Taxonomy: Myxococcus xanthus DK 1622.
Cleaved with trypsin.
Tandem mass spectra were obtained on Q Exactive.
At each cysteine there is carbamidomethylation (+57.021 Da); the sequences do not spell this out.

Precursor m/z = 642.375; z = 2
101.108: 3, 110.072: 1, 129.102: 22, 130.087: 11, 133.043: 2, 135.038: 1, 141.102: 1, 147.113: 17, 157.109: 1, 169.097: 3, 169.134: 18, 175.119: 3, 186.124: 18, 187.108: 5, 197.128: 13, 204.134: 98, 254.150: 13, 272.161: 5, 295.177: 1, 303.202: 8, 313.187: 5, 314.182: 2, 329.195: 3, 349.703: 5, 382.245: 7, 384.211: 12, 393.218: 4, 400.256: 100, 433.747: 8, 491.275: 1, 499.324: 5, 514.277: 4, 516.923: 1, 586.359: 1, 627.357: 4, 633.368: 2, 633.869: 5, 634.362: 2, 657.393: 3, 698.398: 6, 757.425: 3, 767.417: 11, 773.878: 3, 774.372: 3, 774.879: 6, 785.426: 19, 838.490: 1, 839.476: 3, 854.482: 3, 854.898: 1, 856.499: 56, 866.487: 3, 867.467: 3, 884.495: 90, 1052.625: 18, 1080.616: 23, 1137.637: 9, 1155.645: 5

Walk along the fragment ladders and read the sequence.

Converting the precursor at m/z 642.375 (2+) to neutral mass gives 1282.735 Da.

y series, read from the C-terminus, beginning at water plus a proton (19.018):
y1 147.113: +128.095 = K
y2 204.134: +57.021 = G
y3 303.202: +99.068 = V
y4 400.256: +97.054 = P
y5 499.324: +99.068 = V
y6 586.359: +87.035 = S
y7 657.393: +71.034 = A
Subtract the last y ion from the whole peptide (MH+): 626.35 = an unread stretch

Reading the b ions from the N-terminus, with a proton (1.007) as the start:
b ion 514.277: +513.270 = an unread stretch
b ion 627.357: +113.080 = L/I
b ion 698.398: +71.041 = A
b ion 785.426: +87.028 = S
b ion 884.495: +99.069 = V
b ion 1080.616: +196.121 = possibly P + V
b ion 1137.637: +57.021 = G
The gap from the last b ion to the whole peptide (MH+, less water) is 128.10, which corresponds to K

Reading, N- to C-terminus: [513.270]LASVPVGK (unresolved stretches are given as masses). Read L as L or I.

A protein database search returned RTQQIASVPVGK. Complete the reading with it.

Gap 513.270 -> RTQQ (513.266)
The peptide's calculated mass is 1282.736 Da.

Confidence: 0.99
What each peak is:
- 147.113: y_1
- 204.134: y_2
- 303.202: y_3
- 400.256: y_4
- 499.324: y_5
- 586.359: y_6
- 657.393: y_7
- 514.277: b_4
- 627.357: b_5
- 698.398: b_6
- 349.703: b_6++
- 785.426: b_7
- 393.218: b_7++
- 884.495: b_8
- 491.275: b_9++
- 1080.616: b_10
- 1137.637: b_11
- 129.102: y_1-H2O
- 130.087: y_1-NH3
- 186.124: y_2-H2O
- 187.108: y_2-NH3
- 382.245: y_4-H2O
- 767.417: b_7-H2O
- 384.211: b_7-H2O++
- 866.487: b_8-H2O
- 867.467: b_8-NH3
- 433.747: b_8-H2O++
- 856.499: a_8
- 1052.625: a_10
- 633.368: parent-H2O++
- 169.134: int. VP-CO
- 197.128: int. VP
- 254.150: int. PVG
- 272.161: int. IAS
- 313.187: int. QIA
- 101.108: K immonium